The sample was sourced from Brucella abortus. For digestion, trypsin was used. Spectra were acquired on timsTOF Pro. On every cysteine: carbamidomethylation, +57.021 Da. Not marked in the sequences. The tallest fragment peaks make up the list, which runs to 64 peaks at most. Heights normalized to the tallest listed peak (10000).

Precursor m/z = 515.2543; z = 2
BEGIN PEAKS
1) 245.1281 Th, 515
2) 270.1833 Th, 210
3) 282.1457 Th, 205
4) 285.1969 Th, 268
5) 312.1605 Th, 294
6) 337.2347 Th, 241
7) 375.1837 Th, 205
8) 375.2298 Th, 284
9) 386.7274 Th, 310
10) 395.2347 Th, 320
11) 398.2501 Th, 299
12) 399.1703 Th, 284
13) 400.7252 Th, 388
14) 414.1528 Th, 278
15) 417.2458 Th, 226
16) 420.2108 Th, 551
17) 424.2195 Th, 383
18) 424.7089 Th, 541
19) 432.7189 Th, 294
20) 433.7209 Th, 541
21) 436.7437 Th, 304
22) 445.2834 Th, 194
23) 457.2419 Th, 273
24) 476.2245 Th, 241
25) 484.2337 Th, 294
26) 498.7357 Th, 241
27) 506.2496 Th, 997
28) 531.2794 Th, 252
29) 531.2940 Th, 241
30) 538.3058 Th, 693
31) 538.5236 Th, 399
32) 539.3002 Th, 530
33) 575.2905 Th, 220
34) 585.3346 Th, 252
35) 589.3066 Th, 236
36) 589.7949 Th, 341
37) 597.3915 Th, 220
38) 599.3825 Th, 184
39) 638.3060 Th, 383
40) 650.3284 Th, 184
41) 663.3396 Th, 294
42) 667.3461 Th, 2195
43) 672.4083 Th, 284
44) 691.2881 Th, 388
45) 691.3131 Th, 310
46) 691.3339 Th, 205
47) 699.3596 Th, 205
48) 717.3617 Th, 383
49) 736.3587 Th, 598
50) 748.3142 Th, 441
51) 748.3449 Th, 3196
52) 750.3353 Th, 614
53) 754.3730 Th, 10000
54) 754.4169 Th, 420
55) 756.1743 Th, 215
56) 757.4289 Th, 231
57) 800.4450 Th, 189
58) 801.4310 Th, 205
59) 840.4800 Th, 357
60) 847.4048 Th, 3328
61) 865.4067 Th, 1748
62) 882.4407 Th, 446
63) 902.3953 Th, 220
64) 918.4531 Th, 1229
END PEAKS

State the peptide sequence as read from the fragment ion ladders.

The uncharged mass of the precursor at m/z 515.2543 (2+) is 1028.494 Da.

y series read C-terminus first; origin at water plus a proton (19.018):
y ion 375.2298: +356.2120 = unidentified residues
y ion 538.3058: +163.0760 = Y
y ion 667.3461: +129.0403 = E
y ion 754.3730: +87.0269 = S
y ion 882.4407: +128.0677 = Q
MH+ exceeds the last y ion by 147.06, corresponding to F

These steps get as far as FQSEY<gap 356.2120>, leaving the gaps open.

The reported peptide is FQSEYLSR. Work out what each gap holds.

LSR accounts for the 356.2120 gap (calc. 356.217).
Its calculated mass is 1028.493 Da, and the precursor gives 1028.494.

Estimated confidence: secure
Peak labels: 245.1281 = y2-17, 375.2298 = y3, 432.7189 = y7-18(2+), 506.2496 = precursor-18(2+), 538.3058 = y4, 650.3284 = y5-17, 667.3461 = y5, 736.3587 = y6-18, 750.3353 = b6-18, 754.3730 = y6, 865.4067 = y7-17, 882.4407 = y7